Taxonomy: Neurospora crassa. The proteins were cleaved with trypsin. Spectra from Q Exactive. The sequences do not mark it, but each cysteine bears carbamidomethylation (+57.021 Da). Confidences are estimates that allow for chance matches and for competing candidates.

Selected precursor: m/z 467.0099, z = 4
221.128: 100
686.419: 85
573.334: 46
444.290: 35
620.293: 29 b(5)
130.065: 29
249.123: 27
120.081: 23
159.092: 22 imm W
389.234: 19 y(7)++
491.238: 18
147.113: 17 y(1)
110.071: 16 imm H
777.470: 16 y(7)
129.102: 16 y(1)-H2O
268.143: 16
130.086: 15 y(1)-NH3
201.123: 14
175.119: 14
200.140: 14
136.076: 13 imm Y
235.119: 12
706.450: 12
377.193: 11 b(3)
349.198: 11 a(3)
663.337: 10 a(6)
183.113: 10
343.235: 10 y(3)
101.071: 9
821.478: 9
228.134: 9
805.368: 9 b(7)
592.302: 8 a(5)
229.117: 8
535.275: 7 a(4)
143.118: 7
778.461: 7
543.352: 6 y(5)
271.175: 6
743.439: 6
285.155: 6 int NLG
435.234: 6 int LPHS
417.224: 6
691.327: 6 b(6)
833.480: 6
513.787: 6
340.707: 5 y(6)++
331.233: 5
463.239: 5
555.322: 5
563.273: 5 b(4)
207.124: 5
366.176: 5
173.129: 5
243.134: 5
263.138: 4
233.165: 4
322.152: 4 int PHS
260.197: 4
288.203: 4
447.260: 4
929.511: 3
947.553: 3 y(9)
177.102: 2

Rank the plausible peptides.
RGYWGANLGLPHSLPVK (99%)

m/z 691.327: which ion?
For m/z 691.327, the assignment is b(6): the first 6 residues (RGYWGA), charge 1+.

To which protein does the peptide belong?
Small ribosomal subunit protein uS5 (NCU06047, Q7S503), residues 151 to 167.

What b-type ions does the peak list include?
b3, b4, b5, b6 and b7.